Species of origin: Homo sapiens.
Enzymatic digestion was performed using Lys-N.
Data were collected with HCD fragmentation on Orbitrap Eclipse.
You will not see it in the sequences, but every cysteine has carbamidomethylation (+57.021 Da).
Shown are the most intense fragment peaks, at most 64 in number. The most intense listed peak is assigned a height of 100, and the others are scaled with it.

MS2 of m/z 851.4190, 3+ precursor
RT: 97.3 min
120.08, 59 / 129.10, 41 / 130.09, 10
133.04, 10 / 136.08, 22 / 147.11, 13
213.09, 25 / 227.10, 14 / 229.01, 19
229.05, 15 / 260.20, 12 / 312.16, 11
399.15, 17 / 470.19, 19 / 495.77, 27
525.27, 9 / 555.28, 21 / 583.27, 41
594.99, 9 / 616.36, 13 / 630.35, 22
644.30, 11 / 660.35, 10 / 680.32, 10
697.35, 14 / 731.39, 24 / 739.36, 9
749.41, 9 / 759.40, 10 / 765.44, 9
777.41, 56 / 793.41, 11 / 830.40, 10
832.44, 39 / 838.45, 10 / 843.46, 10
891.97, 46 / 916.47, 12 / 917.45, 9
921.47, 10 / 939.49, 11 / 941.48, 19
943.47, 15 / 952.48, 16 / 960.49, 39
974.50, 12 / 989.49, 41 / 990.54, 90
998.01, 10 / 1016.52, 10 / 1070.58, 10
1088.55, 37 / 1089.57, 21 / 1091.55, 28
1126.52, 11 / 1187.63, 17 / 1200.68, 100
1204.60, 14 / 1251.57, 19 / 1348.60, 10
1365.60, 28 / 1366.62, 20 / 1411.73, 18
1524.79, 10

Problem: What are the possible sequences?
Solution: KDVSSLFPDVVNCMQTDNLELK
Confidence: 99%
Not ruled out: none found

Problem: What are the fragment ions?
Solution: 120.08 F immonium; 129.10 y1-H2O; 130.09 y1-NH3; 133.04 C(cam) immonium; 147.11 y1; 227.10 b2-NH3; 260.20 y2; 312.16 internal-PDV; 525.27 internal-PDVVN; 616.36 y5; 630.35 b6; 731.39 y6; 759.40 b7-H2O; 777.41 b7; 832.44 y7; 943.47 y8-NH3; 960.49 y8; 989.49 b9; 1088.55 b10; 1091.55 y9; 1187.63 b11; 1251.57 y10; 1348.60 y11-NH3; 1365.60 y11
Looks chimeric with: KLTFFNSTLNTSGLVPEGDALPIPGAHRPGVVT/4 at m/z 852.21, with 765.44 y7; 838.45 b7; 939.49 b8; 1200.68 y12; 1411.73 b13